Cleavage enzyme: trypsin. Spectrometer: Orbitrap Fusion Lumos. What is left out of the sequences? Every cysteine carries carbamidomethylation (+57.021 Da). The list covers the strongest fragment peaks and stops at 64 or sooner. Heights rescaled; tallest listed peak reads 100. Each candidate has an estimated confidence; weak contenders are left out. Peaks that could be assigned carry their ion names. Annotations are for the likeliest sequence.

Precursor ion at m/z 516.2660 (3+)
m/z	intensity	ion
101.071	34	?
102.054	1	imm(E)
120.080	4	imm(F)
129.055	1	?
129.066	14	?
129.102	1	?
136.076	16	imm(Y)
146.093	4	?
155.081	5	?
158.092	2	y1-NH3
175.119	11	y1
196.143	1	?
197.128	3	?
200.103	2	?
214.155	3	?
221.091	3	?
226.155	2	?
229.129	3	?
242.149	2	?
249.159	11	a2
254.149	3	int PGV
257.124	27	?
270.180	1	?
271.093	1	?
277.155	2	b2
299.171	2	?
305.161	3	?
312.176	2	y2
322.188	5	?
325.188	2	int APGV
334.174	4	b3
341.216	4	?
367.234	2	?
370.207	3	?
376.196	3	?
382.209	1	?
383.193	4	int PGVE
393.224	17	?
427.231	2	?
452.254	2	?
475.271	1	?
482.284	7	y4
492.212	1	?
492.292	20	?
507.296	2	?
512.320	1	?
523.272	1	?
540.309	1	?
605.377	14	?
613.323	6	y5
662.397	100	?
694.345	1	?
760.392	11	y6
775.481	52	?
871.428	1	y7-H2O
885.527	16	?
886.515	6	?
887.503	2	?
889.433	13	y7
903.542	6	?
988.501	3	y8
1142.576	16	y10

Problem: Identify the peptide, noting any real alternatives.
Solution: LYGAPGVEFMGLHR (0.99)
Probable co-eluting peptide: GAQLGLVAFR/2 at m/z 516.30, with b2 129.07, b3 257.12, y2 322.19, b4 370.21, y3 393.22, b5 427.23, y4 492.29, y5 605.38, y6 662.40, y7 775.48, y8 903.54